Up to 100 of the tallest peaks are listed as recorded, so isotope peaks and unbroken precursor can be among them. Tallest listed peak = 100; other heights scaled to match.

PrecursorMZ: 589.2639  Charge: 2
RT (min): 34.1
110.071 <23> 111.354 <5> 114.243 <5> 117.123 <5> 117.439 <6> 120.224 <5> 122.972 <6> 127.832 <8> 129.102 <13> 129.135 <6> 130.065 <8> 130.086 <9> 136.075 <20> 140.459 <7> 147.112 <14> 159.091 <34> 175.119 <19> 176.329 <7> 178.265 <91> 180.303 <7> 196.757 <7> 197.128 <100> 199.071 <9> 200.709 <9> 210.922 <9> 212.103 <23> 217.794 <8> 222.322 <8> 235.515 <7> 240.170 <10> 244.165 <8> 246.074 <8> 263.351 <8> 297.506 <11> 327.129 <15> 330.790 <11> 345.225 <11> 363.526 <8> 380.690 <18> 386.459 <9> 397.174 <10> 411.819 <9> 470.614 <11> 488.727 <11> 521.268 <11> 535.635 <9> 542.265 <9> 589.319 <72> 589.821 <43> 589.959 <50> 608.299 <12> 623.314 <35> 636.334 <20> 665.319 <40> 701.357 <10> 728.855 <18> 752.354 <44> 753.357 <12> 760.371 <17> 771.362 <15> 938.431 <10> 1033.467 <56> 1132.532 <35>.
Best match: (pyro)-QQWSGSGTTSR
Chance of being right: 99%
Molecular formula: C48H72N16O19
Calculated monoisotopic mass: 1176.5160 Da
Mass error: -2.3 ppm
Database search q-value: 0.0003
Protein match: ADP-ribosyl cyclase/cyclic ADP-ribose hydrolase 1 (CD38, A0A096NZG8)
Observed mass: 1176.513 Da
Order not fixed by the main ion series: Q1-Q2, G7-S10
Explained peaks:
* 175.119 = y1
* 521.268 = y5
* 608.299 = y6
* 665.319 = y7
* 752.354 = y8
* 938.431 = y9
* 212.103 = a2
* 159.091 = immonium W
* 753.357 = y8 13C

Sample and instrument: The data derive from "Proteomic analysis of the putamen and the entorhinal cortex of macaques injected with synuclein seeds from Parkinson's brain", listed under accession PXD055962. Sample details: organism: Papio (baboon). Cleaved with trypsin. Instrument: Orbitrap Fusion Lumos; fragmentation: HCD.